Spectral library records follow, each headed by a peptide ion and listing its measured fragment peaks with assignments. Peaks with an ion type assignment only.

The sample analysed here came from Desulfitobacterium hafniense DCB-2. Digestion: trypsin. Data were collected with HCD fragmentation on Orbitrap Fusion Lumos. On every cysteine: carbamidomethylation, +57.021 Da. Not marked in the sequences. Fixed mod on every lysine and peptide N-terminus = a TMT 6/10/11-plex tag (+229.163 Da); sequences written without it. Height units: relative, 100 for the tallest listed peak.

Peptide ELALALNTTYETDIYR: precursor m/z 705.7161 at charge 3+
102.056/2 imm. E
136.077/26 imm. Y
157.135/4 int(LA-CO)
158.094/7 y1-NH3
175.120/24 y1
185.130/2 int(LA)
198.089/8 int(NT-H2O)
216.100/6 int(NT)
228.136/6 int(LN)
230.172/13 tag ion
237.125/9 int(TY-CO)
265.121/9 int(TY)
293.116/7 int(YE)
299.174/4 int(ALN)
321.158/12 y2-NH3
328.116/4 int(ETD-H2O)
330.169/2 int(TDI)
331.221/5 a1
338.185/10 y2
346.127/3 int(ETD)
359.216/18 b1
434.243/3 y3-NH3
444.306/5 a2
451.270/31 y3
472.301/27 b2
509.192/5 int(YETD)
515.344/7 a3
543.339/87 b3
566.297/7 y4
628.428/7 a4
656.424/86 b4
667.346/24 y5
699.466/5 a5
727.461/100 b5
778.378/5 y6-H2O
796.389/25 y6
840.546/19 b6
954.589/7 b7
959.453/39 y7
1060.501/20 y8
1161.550/9 y9
1257.582/4 y10-H2O
1258.577/7 y10-NH3
1275.592/8 y10
Est. probability: 99%

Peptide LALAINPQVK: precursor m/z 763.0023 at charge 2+
101.072/7 imm. Q
226.120/9 int(PQ)
230.172/100 tag ion
299.173/5 int(AIN)
315.262/18 a1
343.257/32 b1
376.279/51 y1
386.299/11 a2
414.294/51 b2
475.347/17 y2
499.385/8 a3
527.379/49 b3
570.422/8 a4
598.417/70 b4
700.460/70 y4
711.501/25 b5
797.549/5 a6
814.504/33 y5
825.545/33 b6
927.585/8 y6
998.625/12 y7
1022.668/5 a8
1050.661/8 b8
1111.713/9 y8
1182.748/11 y9
Est. probability: 99%

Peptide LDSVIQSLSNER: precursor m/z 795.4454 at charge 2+
158.094/8 y1-NH3
175.120/49 y1
198.089/6 int(QS-H2O)
202.084/6 int(SN)
216.100/6 int(QS)
230.172/100 tag ion
242.152/10 int(IQ)
244.095/5 int(NE)
284.127/6 int(DSV-H2O)
287.137/6 y2-NH3
302.137/5 int(DSV)
304.164/7 y2
315.262/18 a1
343.257/22 b1
401.181/11 y3-NH3
418.208/5 y3
458.285/59 b2
488.214/6 y4-NH3
505.241/8 y4
517.322/10 a3
545.318/46 b3
616.392/26 a4
618.325/8 y5
626.376/8 b4-H2O
644.387/73 b4
705.357/15 y6
729.481/7 a5
757.472/49 b5
786.440/16 prec-H2O^2
816.391/6 y7-NH3
833.417/17 y7
885.531/26 b6
946.501/25 y8
954.553/15 b7-H2O
972.563/22 b7
1045.569/13 y9
1067.639/7 b8-H2O
1085.647/7 b8
1114.592/10 y10-H2O
1132.603/93 y10
1229.617/6 y11-H2O
1230.604/7 y11-NH3
1247.630/43 y11
Est. probability: 99%